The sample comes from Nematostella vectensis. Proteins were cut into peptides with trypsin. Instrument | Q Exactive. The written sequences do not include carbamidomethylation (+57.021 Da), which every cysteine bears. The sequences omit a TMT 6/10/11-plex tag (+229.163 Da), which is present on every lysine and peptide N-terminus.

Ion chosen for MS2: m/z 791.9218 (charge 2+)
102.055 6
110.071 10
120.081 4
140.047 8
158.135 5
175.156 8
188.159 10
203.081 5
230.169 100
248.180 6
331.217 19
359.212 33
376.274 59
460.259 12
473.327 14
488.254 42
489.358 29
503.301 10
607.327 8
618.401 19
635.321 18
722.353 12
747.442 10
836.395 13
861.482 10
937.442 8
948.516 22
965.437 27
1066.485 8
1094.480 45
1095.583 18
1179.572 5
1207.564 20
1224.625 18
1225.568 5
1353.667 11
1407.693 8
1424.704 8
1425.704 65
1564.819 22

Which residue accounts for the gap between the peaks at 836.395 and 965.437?
The two peaks differ by 129.042; this matches glutamate (E), residue mass 129.043.

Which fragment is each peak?
376.274 [y1 +K], 489.358 [y2 +I], 618.401 [y3 +E], 747.442 [y4 +E], 861.482 [y5 +N], 948.516 [y6 +S], 1095.583 [y7 +F], 1224.625 [y8 +E], 359.212 [b1 +E], 488.254 [b2 +E], 635.321 [b3 +F], 722.353 [b4 +S], 836.395 [b5 +N], 965.437 [b6 +E], 1094.480 [b7 +E], 1207.564 [b8 +I], 331.217 [a1], 460.259 [a2], 607.327 [a3], 937.442 [a6], 1066.485 [a7], 1179.572 [a8], 102.055 [Imm-E], 120.081 [Imm-F], 230.169 [cleaved tag]

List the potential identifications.
EEFSNEEIK
Confidence: firm

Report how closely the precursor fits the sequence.
The expected m/z is 791.9219, making the error -0.1 ppm.

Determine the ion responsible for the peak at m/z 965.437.
That's b6 at m/z 965.437, in other words the first 6 residues (EEFSNE), charge 1+.

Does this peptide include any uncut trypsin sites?
None.